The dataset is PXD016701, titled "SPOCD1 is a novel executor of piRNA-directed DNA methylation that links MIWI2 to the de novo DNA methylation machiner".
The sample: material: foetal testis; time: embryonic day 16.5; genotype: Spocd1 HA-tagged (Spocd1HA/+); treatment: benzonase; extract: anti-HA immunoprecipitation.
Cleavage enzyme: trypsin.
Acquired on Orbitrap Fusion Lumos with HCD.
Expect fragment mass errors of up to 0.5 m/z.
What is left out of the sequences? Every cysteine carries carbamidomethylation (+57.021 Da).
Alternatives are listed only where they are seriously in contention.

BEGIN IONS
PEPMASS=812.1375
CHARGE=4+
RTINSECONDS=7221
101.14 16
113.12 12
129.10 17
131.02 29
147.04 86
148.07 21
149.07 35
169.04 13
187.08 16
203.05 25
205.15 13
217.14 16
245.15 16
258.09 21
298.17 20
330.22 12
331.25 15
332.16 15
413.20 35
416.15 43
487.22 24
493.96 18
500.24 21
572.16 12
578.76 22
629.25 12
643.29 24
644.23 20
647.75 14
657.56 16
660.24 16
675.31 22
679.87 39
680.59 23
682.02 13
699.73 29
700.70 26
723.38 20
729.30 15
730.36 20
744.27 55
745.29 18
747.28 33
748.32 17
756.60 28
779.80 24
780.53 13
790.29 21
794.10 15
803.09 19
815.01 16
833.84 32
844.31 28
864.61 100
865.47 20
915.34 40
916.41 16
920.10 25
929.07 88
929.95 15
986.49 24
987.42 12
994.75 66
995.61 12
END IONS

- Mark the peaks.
  y1 = 147.04 | y3 = 331.25 | y4 = 487.22 | y6 = 730.36 | y9 = 986.49 | y11(2+) = 578.76 | y16(2+) = 864.61 | y17(2+) = 929.07 | y18(2+) = 994.75 | y23(3+) = 833.84 | b4 = 416.15 | b6 = 660.24 | b7 = 747.28 | a2 = 131.02 | y12(2+) or b6-NH3 = 643.29 | b8 or y7 = 844.31 | b9 or y8 = 915.34 | b7 13C = 748.32 | y9 13C = 987.42

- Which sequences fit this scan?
  ASQEPFSPAEDVMETDLLEGLAANQDRPSK
P(correct): 99%

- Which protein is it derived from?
  TP53-binding protein 1 (Tp53bp1, P70399), residues 1109 to 1138 (other genes whose proteins hold it: 1).

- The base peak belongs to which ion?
  The signal at m/z 864.61 corresponds to y16(2+), namely the last 16 residues (TDLLEGLAANQDRPSK), charge 2+.